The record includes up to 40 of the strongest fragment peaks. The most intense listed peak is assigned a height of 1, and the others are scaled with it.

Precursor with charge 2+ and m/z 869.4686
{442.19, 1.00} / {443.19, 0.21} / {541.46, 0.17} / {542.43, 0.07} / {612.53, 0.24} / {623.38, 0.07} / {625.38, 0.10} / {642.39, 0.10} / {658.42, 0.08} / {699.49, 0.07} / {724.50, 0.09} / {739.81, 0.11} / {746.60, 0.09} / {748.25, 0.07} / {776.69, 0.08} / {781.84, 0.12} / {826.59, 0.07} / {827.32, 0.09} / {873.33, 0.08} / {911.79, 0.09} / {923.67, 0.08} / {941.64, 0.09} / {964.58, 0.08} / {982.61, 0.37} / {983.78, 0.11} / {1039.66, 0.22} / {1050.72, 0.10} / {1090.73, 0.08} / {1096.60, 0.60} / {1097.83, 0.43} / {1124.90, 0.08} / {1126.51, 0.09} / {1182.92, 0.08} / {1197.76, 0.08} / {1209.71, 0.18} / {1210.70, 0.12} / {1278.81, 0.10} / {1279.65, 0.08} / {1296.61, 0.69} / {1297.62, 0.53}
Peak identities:
442.19  y4+
541.46  y5+ +V
612.53  y6+ +A
982.61  y9+ +PSW
1039.66  y10+ +G
1096.60  y11+ +G
1209.71  y12+ +L
642.39  b6+
699.49  b7+ +G
1126.51  b11+
1197.76  b12+ +A
1296.61  b13+ +V
964.58  y9-H2O+
625.38  b6-NH3+
923.67  b10-NH3+
1278.81  b13-H2O+
443.19  y4+ M+1
542.43  y5+ M+1
983.78  y9+ M+1
1210.70  y12+ M+1
1297.62  b13+ M+1
Proposed sequence: DSVNLLGGPSWAVPLGR
Confidence: 99%
Other candidates: none found
Formula: C78H124N22O23 | Calculated mass: 1736.9210 Da | Share of listed intensity explained: 72% | Cleavages seen: 7 of 16 | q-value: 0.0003 | Order taken from the database: D1-L5, P9-W11, P14-R17

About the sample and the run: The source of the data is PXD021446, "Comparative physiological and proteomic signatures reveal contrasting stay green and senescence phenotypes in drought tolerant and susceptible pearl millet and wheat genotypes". The study's record names Triticum aestivum and [Pennisetum] glaucum subsp. monodii. SDS/phenol protein extraction, SDS-PAGE pre-fractionation, in-gel trypsin digestion; 1 µg peptides on EASY-Spray C18 50 cm column, 90 min gradient, nESI-MS/MS on LTQ Orbitrap Elite, top-20 CID data-dependent acquisition; NSAF label-free quantification. Sample details: extract: total protein, SDS-PAGE pre-fractionated, in-gel tryptic digest. Digestion enzyme: trypsin. Fragmentation by CID; spectra measured on LTQ Orbitrap Elite. Expect fragment mass errors of up to 0.5 m/z.